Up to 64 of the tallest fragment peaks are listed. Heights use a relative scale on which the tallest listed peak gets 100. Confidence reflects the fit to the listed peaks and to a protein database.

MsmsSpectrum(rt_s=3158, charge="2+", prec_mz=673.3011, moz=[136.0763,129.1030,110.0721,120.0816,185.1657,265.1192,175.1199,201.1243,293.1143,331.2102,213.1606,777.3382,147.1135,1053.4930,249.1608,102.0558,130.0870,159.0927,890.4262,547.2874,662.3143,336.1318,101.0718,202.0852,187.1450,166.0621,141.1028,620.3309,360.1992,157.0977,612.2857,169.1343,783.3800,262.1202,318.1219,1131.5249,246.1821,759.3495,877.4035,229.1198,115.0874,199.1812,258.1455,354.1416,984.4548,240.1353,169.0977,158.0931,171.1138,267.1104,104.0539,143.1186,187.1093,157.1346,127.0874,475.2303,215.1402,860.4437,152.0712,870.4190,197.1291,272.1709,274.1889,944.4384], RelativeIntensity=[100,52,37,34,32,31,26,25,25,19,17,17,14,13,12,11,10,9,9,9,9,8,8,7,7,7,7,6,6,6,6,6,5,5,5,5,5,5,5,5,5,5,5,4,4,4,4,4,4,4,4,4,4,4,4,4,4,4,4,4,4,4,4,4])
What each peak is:
102.06  immonium E
136.08  immonium Y
158.09  y1-NH3
175.12  y1
265.12  a2
274.19  y2
293.11  b2
331.21  y3
547.29  y5
662.31  y6
777.34  y7
890.43  y8
1053.49  y9
Peptide: YEYLDDTDGVR
Confidence: confident, 99%
Calculated mass: 1344.5834 Da
Error: +3.2 ppm
Bonds covered: 8 of 10
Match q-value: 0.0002
Protein: Porin (KsCSTR_39380, Q1PUL0)
Protein's organism: Kuenenia stuttgartiensis
Precursor neutral mass: 1344.588 Da

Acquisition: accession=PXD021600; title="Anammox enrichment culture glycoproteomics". The study's record names Candidatus Kuenenia stuttgartensis and Candidatus Brocadia sapporoensis. Sample conditions: material: enrichment culture biomass. Enzyme used for proteolysis: trypsin. Data were collected with HCD fragmentation on Q Exactive.